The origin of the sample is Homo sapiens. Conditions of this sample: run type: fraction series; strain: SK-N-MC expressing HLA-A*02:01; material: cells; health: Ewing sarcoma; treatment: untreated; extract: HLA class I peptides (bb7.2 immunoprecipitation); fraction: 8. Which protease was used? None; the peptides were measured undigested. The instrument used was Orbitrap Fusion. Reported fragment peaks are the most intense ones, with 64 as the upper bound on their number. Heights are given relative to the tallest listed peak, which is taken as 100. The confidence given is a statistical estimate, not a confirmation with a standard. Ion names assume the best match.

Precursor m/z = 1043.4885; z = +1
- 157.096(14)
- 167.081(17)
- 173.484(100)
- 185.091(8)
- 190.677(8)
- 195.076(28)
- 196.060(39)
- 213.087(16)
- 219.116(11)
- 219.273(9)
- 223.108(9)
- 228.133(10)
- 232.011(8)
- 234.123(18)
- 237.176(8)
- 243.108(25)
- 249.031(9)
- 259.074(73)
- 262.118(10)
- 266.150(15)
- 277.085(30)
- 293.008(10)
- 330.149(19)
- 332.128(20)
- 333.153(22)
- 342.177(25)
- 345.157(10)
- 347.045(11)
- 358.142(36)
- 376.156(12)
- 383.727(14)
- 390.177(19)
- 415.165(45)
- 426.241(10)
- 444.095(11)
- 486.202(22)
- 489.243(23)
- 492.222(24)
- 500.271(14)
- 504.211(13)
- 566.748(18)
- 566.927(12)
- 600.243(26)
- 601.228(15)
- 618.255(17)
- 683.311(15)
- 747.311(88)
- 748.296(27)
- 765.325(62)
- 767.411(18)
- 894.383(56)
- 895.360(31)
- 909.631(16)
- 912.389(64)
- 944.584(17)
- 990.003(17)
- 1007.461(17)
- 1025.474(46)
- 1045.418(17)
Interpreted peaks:
y3 +FFL 426.241
y7 767.411
b2 +EM(ox) 277.085
b3 +V 376.156
b5 +GA 504.211
b6 +N 618.255
b7 +F 765.325
b8 +F 912.389
b2-CH4SO 213.087
b4-H2O 415.165
b5-H2O 486.202
b6-H2O 600.243
b6-NH3 601.228
b7-H2O 747.311
b7-NH3 748.296
b8-H2O 894.383
b8-NH3 895.360
parent-H2O 1025.474
internal-VG 157.096
internal-VGA 228.133
internal-NF-CO 234.123
internal-GAN 243.108
internal-NF 262.118
internal-VGAN 342.177
internal-GANF 390.177
Candidate: EM(ox)VGANFFL (99%)
Modifications: oxidation on M2 | Calculated monoisotopic mass: 1042.4794 Da | Share of listed intensity explained: 51% | Bonds covered: 6 of 8 | Order not fixed by the main ion series: E1-M2, G4-A5